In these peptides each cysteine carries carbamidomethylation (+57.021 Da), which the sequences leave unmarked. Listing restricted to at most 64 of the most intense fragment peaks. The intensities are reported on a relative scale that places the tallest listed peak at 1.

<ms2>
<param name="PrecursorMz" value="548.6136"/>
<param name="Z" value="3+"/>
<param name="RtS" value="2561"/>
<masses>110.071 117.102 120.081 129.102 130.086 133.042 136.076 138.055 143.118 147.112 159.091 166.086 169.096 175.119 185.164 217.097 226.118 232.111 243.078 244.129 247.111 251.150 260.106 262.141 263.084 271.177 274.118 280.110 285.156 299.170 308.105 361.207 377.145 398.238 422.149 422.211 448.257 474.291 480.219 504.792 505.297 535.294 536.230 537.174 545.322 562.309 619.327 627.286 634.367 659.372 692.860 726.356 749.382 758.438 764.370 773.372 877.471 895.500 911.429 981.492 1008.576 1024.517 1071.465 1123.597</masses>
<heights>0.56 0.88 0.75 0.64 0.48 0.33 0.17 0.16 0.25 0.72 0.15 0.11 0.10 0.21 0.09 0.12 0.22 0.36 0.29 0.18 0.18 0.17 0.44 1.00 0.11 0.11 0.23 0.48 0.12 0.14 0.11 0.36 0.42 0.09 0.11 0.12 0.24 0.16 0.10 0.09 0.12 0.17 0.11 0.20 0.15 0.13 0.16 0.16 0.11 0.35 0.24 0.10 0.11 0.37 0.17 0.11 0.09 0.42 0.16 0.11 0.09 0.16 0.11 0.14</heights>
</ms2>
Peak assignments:
147.112,y1
262.141,y2
361.207,y3
474.291,y4
545.322,y5
659.372,y6
758.438,y7
895.500,y8
448.257,y8++
1008.576,y9
504.792,y9++
1123.597,y10
562.309,y10++
619.327,y11++
692.860,y12++
260.106,b2
129.102,y1-H2O
130.086,y1-NH3
244.129,y2-H2O
764.370,y13-NH3++
232.111,a2
251.150,int. LH
280.110,int. CF-CO
285.156,int. VNA
299.170,int. NAL
308.105,int. CF
377.145,int. FND
398.238,int. VNAL
422.149,int. CFN
422.211,int. HVNA
480.219,int. NDLH
537.174,int. CFND
110.071,imm(H)
120.081,imm(F)
133.042,imm(C(cam))
505.297,y9++ 13C
Putative peptide: VCFNDLHVNALVDK
Match confidence: near certain, 99%
Other contenders: none
Theoretical neutral mass: 1642.8137 Da; Precursor mass error: +3.2 ppm; Bonds covered: 12 of 13

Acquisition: Digestion: trypsin. Run on Q Exactive, fragmented with HCD.